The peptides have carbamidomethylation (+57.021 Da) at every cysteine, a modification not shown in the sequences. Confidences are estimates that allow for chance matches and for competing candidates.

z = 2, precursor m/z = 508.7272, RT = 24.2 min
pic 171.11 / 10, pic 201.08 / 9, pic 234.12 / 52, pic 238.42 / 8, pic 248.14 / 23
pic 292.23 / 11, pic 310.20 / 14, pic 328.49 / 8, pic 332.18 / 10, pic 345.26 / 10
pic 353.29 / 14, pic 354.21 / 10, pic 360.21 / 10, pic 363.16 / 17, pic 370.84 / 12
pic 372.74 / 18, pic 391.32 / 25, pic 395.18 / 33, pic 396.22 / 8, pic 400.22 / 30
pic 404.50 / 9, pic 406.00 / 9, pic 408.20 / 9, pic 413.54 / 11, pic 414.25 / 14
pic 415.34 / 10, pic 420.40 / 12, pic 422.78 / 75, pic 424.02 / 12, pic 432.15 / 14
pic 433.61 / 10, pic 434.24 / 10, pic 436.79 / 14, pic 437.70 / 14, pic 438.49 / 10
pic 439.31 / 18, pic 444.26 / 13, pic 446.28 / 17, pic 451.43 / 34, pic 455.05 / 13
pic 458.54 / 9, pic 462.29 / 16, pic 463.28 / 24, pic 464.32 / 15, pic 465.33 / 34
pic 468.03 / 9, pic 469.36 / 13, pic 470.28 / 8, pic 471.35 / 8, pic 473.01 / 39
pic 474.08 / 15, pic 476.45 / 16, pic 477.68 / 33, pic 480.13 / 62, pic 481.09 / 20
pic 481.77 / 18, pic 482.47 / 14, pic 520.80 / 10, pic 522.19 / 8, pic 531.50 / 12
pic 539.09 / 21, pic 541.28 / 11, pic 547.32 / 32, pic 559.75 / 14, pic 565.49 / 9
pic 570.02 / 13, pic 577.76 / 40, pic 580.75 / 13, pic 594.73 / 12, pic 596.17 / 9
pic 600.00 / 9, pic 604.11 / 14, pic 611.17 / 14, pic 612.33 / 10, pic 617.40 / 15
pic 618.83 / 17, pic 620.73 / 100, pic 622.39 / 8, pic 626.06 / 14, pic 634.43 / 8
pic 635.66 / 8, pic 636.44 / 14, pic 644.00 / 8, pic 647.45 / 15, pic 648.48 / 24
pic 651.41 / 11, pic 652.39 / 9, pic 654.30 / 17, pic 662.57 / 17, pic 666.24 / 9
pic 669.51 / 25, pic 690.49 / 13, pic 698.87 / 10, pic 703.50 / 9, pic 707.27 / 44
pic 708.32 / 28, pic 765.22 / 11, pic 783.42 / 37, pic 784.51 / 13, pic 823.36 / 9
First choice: DGHCALESK
Chance of being right: 0.99
Modified residues: only the fixed ones | Chemical formula: C40H65N13O16S | Monoisotopic mass: 1015.4393 Da | Precursor error: +0.5 ppm | Share of listed intensity explained: 20% | Bond coverage: 7 of 8 | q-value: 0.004 | Source protein: Factor VII-activating protease (HABP2, Q14520) | Residues the ladder does not order: S8-K9
Assignments: 234.12 y2 | 238.42 y4²⁺ | 310.20 b3 | 363.16 y3 | 422.78 y7²⁺ | 451.43 y8²⁺ | 541.28 b5 | 547.32 y5 | 654.30 b6 | 707.27 y6 | 783.42 b7 | 784.51 b7 M+1

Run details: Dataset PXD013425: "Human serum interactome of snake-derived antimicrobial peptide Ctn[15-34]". The sample derives from Homo sapiens. Peptides were produced with trypsin as the protease. Precursors were fragmented using CID; instrument: LTQ Orbitrap Velos. The fragment scans are low resolution (about ±0.5 m/z).